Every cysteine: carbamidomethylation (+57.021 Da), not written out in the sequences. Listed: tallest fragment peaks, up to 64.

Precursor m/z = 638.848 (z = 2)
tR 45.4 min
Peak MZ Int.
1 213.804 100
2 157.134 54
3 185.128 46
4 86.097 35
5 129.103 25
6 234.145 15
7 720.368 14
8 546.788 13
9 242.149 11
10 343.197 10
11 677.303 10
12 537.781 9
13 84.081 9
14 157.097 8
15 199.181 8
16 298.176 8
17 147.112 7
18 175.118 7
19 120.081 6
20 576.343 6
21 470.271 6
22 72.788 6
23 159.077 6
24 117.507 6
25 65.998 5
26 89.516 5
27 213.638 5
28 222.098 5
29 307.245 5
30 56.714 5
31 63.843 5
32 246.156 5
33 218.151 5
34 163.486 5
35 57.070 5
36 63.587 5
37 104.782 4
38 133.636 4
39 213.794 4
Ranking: {"ALGTTLSYHVSK": "99%"}
PTMs: none
Theoretical neutral mass: 1275.6823 Da
Share of listed intensity explained: 52%
Protein: Glutamate synthase [NADH] (CNAG_04862, J9VXJ9)
Location: 1288-1299
Fragment ions:
| m/z | ion |
|---|---|
| 147.112 | y1 |
| 234.145 | y2 |
| 470.271 | y4 |
| 720.368 | y6 |
| 546.788 | y10(2+) |
| 185.128 | b2 |
| 242.149 | b3 |
| 343.197 | b4 |
| 129.103 | y1-H2O |
| 537.781 | y10-H2O(2+) |
| 157.134 | a2 |
| 159.077 | int(GT) |
| 84.081 | K-NH3 immonium |
| 86.097 | L/I immonium |

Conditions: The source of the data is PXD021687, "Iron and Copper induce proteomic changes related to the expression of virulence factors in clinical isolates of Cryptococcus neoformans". Sample source (organism): Cryptococcus neoformans VNI. The sample: strain: clinical isolate 2807 (VNI); material: cytoplasmic protein extract of yeast cells; medium: minimal medium. Cleaved with trypsin. The mass spectrometer used for acquisition was Q Exactive HF.